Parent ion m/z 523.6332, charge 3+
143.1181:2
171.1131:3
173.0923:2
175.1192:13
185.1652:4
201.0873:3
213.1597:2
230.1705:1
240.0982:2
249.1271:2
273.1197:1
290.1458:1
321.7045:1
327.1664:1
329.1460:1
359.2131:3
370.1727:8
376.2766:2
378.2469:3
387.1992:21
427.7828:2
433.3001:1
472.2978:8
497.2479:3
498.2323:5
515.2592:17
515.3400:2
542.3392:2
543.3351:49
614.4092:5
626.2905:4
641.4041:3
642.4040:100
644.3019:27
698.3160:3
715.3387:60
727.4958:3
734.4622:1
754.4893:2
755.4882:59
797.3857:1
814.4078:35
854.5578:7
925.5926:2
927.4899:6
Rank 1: (+229.16)-ELAVIVAEQPDR (very strong, 99%)
Modified residues: a TMT 6/10/11-plex tag on the N-terminus
Calculated monoisotopic mass: 1567.8773 Da
Mass error: +0.3 ppm
Backbone bonds with an ion: 11 of 11
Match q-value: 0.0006
From protein: EF-hand domain-containing protein (CHLRE_17g724750v5, A8J6L6)
Protein positions: 106-117
Organism: Chlamydomonas reinhardtii
Assignments: 143.12 is internal AV-CO; 171.11 is internal AV; 173.09 is internal AE-CO; 175.12 is y1+; 185.17 is internal VI-CO; 201.09 is internal AE; 213.16 is internal VI; 230.17 is whole tag; 249.13 is y4-H2O++; 273.12 is y2-NH3+; 290.15 is y2+; 329.15 is internal AEQ; 359.21 is b1+; 370.17 is y3-NH3+; 387.20 is y3+; 472.30 is b2+; 497.25 is y4-H2O+; 498.23 is y4-NH3+; 515.26 is y4+; 515.34 is a3+; 543.34 is b3+; 614.41 is a4+; 626.29 is y5-H2O+; 642.40 is b4+; 644.30 is y5+; 698.32 is y6-NH3+; 715.34 is y6+; 727.50 is a5+; 755.49 is b5+; 797.39 is y7-NH3+; 814.41 is y7+; 854.56 is b6+; 925.59 is b7+; 927.49 is y8+

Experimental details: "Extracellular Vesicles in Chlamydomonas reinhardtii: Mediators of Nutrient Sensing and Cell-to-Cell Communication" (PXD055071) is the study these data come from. Biological source: Chlamydomonas reinhardtii. Sample conditions: material: extracellular vesicles from culture medium. enzyme=trypsin. Instrument: Orbitrap Fusion; fragmentation: HCD.